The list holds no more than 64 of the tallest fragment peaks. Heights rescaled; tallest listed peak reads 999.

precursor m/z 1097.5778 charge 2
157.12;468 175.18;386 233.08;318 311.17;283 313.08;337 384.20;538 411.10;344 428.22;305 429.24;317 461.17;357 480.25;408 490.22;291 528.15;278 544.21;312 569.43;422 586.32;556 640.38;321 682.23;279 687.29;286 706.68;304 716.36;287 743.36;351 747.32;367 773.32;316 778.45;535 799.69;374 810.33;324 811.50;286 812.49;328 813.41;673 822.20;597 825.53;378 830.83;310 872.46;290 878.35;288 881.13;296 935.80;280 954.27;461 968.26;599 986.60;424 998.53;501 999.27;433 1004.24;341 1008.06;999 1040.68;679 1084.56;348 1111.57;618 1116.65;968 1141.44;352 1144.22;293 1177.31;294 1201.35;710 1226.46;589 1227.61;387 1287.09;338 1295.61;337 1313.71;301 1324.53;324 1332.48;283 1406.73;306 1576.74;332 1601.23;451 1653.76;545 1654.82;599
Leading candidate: ALEINPENSDIANNLNIALR
ID confidence: fairly high
Modified residues: none; Molecular formula: C93H156N28O33; Mass error: +1.0 ppm; Cleavages seen: 8 of 19; Protein: protein O-GlcNAc transferase (Tery_2167, Q113C4); Protein positions: 416-435; Species: Trichodesmium erythraeum; Measured neutral mass: 2193.141 Da; Order taken from the database: A1-N5, P6-N8, A12-N13, N14-L15, N16-L19
Ion assignments: a2 or y1-H2O 157.12, y1 175.18, y5 586.32, y7 813.41, b9 968.26, y9 998.53, y10 1111.57, y11 1226.46, y11 M+1 1227.61, y12 1313.71, y15 1653.76, y15 M+1 1654.82

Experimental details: Taxonomy: Trichodesmium erythraeum IMS101. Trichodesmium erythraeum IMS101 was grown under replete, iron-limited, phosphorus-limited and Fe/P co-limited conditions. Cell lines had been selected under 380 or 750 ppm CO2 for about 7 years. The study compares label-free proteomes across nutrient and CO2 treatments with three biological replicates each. The proteins were cleaved with trypsin. Recorded on Orbitrap Fusion. Fragment tolerance: 0.5 m/z.